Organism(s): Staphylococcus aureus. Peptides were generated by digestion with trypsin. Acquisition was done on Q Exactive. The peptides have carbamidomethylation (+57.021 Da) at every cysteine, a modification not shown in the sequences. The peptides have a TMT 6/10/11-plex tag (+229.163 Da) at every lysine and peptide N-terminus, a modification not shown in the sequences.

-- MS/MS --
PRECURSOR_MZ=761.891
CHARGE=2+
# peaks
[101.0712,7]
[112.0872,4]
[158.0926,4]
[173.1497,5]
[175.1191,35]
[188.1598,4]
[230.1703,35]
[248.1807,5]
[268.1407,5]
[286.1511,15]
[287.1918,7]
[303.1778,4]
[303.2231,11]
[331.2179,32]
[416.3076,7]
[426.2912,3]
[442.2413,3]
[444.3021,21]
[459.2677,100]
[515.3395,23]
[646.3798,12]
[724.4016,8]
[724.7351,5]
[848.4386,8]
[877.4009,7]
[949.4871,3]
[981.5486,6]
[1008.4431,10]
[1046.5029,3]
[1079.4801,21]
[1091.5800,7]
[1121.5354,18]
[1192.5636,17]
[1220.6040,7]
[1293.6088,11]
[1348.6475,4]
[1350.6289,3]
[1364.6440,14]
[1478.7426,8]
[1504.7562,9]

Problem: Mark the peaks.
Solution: 101.0712 Q immonium; 112.0872 R-NH3 immonium; 158.0926 y_1-NH3; 175.1191 y_1; 230.1703 intact tag; 286.1511 y_2-NH3; 303.1778 y_2; 303.2231 a_1; 331.2179 b_1; 416.3076 a_2; 426.2912 b_2-H2O; 442.2413 y_4-NH3; 444.3021 b_2; 459.2677 y_4; 515.3395 b_3; 646.3798 b_4; 848.4386 b_6; 877.4009 y_8; 949.4871 b_7; 1008.4431 y_9; 1046.5029 b_8-H2O; 1079.4801 y_10; 1121.5354 b_9; 1192.5636 y_11; 1220.6040 b_10

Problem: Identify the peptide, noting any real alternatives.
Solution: TIAMDSTDGVQR
P(correct): 99%

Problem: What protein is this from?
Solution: ATP synthase subunit beta (atpD, P63679), residues 58 to 69.